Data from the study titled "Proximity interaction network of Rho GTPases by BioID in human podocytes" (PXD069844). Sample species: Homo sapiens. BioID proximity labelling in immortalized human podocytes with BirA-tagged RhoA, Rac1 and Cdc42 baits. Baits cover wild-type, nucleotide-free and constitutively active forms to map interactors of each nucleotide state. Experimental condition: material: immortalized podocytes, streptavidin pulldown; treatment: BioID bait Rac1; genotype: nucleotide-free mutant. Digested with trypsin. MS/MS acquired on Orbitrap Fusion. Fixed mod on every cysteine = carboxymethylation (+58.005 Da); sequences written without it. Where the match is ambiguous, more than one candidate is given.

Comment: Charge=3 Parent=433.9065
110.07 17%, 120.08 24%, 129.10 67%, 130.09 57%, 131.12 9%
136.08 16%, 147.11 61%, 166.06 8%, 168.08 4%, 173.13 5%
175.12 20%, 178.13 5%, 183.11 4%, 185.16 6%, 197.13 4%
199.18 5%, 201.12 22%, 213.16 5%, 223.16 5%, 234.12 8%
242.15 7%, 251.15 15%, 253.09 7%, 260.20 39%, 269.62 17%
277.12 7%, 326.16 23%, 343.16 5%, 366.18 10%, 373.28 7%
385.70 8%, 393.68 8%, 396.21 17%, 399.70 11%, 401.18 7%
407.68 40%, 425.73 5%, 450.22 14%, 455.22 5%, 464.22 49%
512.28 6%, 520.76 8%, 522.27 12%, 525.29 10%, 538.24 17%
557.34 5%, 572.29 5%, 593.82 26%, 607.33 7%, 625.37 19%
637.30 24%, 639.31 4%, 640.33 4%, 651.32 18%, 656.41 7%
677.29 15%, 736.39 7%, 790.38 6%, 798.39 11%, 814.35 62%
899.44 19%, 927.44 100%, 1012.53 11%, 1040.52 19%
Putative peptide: LHREDFEILK 50% / LHREDFEIIK 50%
I/L variants: identical fragment masses.
Observed mass: 1298.698 Da
Interpreted peaks for the first candidate: imm. H = 110.07, imm. F = 120.08, y1-H2O = 129.10, y1-NH3 = 130.09, y1 = 147.11, a2 = 223.16, b2 = 251.15, y2 = 260.20, FE internal = 277.12, b5^2+ = 326.16, y3 = 373.28, y9^3+ = 396.21, b6^2+ = 399.70, RED internal = 401.18, b7-H2O^2+ = 455.22, b7^2+ = 464.22, b8^2+ = 520.76, y8^2+ = 525.29, HRED internal = 538.24, y9^2+ = 593.82, b5 = 651.32, b6 = 798.39, a7 = 899.44, b7 = 927.44, a8 = 1012.53, b8 = 1040.52